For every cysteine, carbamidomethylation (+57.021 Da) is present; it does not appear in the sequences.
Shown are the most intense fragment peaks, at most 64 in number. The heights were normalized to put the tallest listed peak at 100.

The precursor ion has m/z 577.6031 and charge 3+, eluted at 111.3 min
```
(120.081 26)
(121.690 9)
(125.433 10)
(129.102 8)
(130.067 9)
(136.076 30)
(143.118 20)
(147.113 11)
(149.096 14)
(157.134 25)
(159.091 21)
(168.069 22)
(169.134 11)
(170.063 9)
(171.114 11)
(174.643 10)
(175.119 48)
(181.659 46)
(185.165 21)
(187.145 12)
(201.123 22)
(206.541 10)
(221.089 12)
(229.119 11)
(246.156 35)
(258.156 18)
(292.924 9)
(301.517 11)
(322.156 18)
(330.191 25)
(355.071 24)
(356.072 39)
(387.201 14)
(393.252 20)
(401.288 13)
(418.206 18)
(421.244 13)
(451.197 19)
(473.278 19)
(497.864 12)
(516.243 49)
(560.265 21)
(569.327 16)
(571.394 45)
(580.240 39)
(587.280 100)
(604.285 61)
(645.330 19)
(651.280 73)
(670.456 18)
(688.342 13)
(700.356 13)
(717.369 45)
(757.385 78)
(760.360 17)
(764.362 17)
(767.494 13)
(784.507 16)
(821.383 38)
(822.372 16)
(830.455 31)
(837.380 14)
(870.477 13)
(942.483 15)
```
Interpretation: YGMTLCALGIAEEM[+15.9949]R, probability 0.99
Elemental formula: C72H119N19O24S3
Precursor error: +2.1 ppm
Protein: Possible iron-regulated short-chain dehydrogenase/reductase (Rv3224, O05842)
Residues: 167-181
Neutral mass: 1729.787 Da
What each peak is: 136.076 Imm-Y, 175.119 y1, 221.089 b2, 258.156 y2-64, 322.156 y2, 387.201 y3-64, 451.197 y3, 516.243 y4-64, 580.240 y4, 587.280 y5-64, 651.280 y5, 757.385 y7-64, 764.362 y6, 821.383 y7

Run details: The sample analysed here came from Mycobacterium tuberculosis H37Rv. For digestion, trypsin was used. The data come from Orbitrap Eclipse.